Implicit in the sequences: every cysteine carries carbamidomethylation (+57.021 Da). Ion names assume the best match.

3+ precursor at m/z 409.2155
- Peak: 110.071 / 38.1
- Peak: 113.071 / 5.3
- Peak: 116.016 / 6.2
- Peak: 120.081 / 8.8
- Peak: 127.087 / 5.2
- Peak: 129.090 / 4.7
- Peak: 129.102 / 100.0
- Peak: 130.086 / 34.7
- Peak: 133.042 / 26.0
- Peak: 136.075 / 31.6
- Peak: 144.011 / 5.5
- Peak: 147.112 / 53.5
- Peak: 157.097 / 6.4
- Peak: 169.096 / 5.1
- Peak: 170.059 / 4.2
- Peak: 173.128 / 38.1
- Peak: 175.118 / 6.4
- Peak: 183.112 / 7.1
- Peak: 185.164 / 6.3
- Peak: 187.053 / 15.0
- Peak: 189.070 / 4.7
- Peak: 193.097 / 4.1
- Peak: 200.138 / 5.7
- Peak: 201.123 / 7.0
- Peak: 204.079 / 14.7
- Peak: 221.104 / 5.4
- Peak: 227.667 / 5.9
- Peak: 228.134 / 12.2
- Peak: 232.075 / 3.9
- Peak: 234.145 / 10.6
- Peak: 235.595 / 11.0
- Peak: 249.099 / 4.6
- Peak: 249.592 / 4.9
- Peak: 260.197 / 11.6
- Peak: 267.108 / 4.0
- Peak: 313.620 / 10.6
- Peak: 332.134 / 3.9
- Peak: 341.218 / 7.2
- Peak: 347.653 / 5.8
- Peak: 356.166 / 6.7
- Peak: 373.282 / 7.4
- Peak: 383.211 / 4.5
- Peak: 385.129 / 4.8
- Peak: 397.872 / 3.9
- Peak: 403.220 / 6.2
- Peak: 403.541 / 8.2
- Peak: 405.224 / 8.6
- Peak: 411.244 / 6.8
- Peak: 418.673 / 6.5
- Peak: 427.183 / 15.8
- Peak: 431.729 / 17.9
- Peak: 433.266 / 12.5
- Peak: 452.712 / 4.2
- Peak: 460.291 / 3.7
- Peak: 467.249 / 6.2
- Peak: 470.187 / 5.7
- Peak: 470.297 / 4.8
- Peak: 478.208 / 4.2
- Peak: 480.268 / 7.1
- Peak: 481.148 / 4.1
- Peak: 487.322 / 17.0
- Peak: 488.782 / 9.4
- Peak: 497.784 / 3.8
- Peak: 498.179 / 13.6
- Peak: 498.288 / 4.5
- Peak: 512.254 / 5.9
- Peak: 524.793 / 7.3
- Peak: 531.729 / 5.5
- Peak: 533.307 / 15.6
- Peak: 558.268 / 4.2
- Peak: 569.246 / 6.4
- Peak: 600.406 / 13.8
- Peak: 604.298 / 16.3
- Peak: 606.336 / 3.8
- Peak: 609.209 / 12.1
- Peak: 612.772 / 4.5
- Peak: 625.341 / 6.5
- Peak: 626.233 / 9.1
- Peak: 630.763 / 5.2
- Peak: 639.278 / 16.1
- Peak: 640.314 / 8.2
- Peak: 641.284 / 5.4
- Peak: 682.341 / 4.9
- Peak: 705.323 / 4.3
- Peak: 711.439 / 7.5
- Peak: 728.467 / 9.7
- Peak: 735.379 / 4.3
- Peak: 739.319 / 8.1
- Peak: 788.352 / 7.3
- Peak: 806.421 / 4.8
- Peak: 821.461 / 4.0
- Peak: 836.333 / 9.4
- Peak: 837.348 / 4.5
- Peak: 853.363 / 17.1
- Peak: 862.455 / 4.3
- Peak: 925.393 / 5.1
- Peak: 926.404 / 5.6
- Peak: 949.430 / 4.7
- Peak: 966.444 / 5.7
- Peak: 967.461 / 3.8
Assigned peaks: 110.071 imm. H, 129.102 y1-H2O, 130.086 y1-NH3, 133.042 a1, 147.112 y1, 200.138 int. IN-CO, 204.079 a2, 228.134 int. IN, 232.075 b2, 249.099 int. EH-H2O, 249.592 b4^2, 260.197 y2, 267.108 int. EH, 313.620 b5^2, 341.218 int. INL, 373.282 y3, 403.541 precursor-NH3^3, 418.673 b7-NH3^2, 427.183 b7^2, 433.266 y7^2, 470.297 y4-NH3, 487.322 y4, 488.782 y8-H2O^2, 497.784 y8^2, 498.179 b4, 498.288 y8^2+i, 524.793 y9-NH3^2, 533.307 y9^2, 600.406 y5, 609.209 b5-NH3, 626.233 b5, 711.439 y6-NH3, 728.467 y6, 739.319 b6, 836.333 b7-NH3, 853.363 b7, 966.444 b8
Best match: CAEHQINLIK
Probability: 99%
Chemical formula: C52H88N16O16S | Error: -3.1 ppm | Matched intensity: 55% | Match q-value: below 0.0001 | Protein: Small ribosomal subunit protein eS12 (RPS12, P25398) | Position in protein: 69-78 | Taxon: Homo sapiens | Observed mass: 1224.625 Da | Cleavage: one end was not made by the enzyme | Order taken from the database: none

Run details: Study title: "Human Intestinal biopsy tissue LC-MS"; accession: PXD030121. organism=Homo sapiens. Experimental condition: material: colon biopsy tissue; clinical group: severe ulcerative colitis; treatment: none (no infliximab history). Digestion was done with trypsin. Instrument: Orbitrap Exploris 480 (fragmentation by HCD).